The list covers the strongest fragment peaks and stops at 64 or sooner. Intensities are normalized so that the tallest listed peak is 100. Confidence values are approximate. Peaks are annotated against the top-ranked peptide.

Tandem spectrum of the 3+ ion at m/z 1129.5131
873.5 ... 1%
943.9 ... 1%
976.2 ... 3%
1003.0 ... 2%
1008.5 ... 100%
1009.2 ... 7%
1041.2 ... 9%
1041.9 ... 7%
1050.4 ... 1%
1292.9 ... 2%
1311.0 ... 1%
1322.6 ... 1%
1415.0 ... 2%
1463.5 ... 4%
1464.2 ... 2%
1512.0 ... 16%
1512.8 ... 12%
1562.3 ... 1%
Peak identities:
976.2 y24+++
1008.5 y25+++
1041.2 y26+++
1415.0 y23++
1463.5 y24++
1512.0 y25++
What it could be: {"TYVPPPFSQDLFTFHADMC[+57.0215]QSQNEELQR as its M+1 isotope": "long shot", "TYVPPPFSQDLFTFHADMC[+57.0215]QSQN[+0.9840]EELQR": "long shot", "TYVPPPFSQ[+0.9840]DLFTFHADMC[+57.0215]QSQNEELQR": "long shot"}
Neutral mass: 3385.517 Da (M+1 peak)

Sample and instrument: The biological source of the sample is Homo sapiens. Digestion: trypsin. Measured on LTQ Orbitrap Elite (CID). Fragment tolerance: 0.5 m/z.